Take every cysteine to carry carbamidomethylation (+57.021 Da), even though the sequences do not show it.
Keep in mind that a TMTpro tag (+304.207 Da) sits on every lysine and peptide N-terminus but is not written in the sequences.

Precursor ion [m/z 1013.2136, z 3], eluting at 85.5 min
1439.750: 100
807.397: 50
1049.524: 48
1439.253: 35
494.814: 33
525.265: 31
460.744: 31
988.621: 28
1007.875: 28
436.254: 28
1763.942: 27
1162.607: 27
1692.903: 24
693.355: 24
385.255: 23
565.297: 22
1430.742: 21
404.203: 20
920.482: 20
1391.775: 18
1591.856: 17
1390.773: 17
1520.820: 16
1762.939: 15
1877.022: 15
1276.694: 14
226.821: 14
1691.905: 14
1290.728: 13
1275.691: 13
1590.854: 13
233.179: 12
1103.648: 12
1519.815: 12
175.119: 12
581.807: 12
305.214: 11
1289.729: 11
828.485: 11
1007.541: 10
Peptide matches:
  MEQNLELLATAETWDNGKPIR, probability 0.99
Backbone bonds with an ion: 17 of 20; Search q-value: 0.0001; Measured neutral mass: 3036.619 Da
Fragment ions: 175.119 y1; 385.255 y3; 988.621 y6; 494.814 y6++; 1103.648 y7; 1289.729 y8; 1390.773 y9; 1519.815 y10; 1590.854 y11; 1691.905 y12; 1762.939 y13; 436.254 b1; 565.297 b2; 693.355 b3; 807.397 b4; 920.482 b5; 1049.524 b6; 1162.607 b7; 1275.691 b8; 1430.742 b10-NH3; 1007.541 precursor-NH3+++; 305.214 whole tag; 1007.875 precursor-NH3+++ iso1; 1276.694 b8 iso1; 1290.728 y8 iso1; 1391.775 y9 iso1; 1520.820 y10 iso1; 1591.856 y11 iso1; 1692.903 y12 iso1; 1763.942 y13 iso1

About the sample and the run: The peptides result from digestion with trypsin. MS used: Orbitrap Fusion Lumos.